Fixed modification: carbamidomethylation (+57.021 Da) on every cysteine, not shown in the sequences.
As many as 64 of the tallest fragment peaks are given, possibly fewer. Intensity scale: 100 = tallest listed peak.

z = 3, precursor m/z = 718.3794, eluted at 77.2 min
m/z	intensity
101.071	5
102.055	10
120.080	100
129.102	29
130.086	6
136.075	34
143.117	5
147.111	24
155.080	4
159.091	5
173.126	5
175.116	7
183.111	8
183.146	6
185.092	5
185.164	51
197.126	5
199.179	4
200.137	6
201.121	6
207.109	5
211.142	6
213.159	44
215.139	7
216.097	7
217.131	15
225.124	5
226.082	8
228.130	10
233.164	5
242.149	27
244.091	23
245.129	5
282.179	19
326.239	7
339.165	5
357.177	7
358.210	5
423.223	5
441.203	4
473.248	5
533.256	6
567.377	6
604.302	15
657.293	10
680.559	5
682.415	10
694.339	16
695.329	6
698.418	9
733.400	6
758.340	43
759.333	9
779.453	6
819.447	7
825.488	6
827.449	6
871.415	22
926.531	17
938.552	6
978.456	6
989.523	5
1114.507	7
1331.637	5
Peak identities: 101.071: imm. Q | 102.055: imm. E | 120.080: imm. F | 129.102: y1-H2O | 130.086: y1-NH3 | 147.111: y1 | 185.164: a2 | 197.126: internal-LT-H2O | 213.159: b2 | 215.139: internal-LT | 216.097: internal-NE-CO | 217.131: internal-PF-CO | 226.082: internal-NE-H2O | 242.149: internal-LQ | 244.091: internal-NE | 245.129: internal-PF | 326.239: b3 | 357.177: internal-QLD | 358.210: internal-PFL | 423.223: y3 | 567.377: b5 | 657.293: y5 | 682.415: b6 | 694.339: y6-CH4SO | 758.340: y6 | 779.453: b7 | 871.415: y7 | 926.531: b8 | 1114.507: y9
Suggested sequence: VLLQLDPFLNELTSM[Oxidation]FEK [confident]
Mods: oxidation on M15
Calculated mass: 2152.1126 Da
Error: +1.8 ppm
Share of listed intensity explained: 67%
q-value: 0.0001
From protein: Signal recognition particle 14 kDa protein (SRP14, O04421)
Protein positions: 2-19

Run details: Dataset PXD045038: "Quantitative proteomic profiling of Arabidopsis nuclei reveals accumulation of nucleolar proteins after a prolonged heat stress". The sample comes from Arabidopsis thaliana. Conditions of this sample: strain: Col-0; material: seedling nuclei; time: 15-day-old seedlings; medium: MS medium with 1% sucrose; extract: nuclear protein extract. Digestion enzyme: trypsin. The experiment used Q Exactive Plus as its mass spectrometer.